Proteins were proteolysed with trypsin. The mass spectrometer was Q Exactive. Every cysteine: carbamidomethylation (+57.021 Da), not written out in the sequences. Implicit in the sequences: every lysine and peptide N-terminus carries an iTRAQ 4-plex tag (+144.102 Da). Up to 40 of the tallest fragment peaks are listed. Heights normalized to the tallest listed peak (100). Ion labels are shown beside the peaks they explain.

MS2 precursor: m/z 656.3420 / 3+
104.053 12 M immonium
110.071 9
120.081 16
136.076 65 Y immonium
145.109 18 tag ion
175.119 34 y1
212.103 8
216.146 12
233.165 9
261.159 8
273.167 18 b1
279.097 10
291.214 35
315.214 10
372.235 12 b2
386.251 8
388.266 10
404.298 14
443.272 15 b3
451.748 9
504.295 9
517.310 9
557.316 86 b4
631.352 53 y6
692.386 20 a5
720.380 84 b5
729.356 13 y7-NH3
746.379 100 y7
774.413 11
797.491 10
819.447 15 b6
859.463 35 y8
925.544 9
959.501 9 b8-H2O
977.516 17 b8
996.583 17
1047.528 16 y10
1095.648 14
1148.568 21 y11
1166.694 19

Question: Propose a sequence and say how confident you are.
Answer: QVANYVTGMIN(deam)GNTAIR (confidence 98%)

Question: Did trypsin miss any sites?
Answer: Count: 0.

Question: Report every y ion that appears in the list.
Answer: y1, y6, y7, y8, y10 and y11.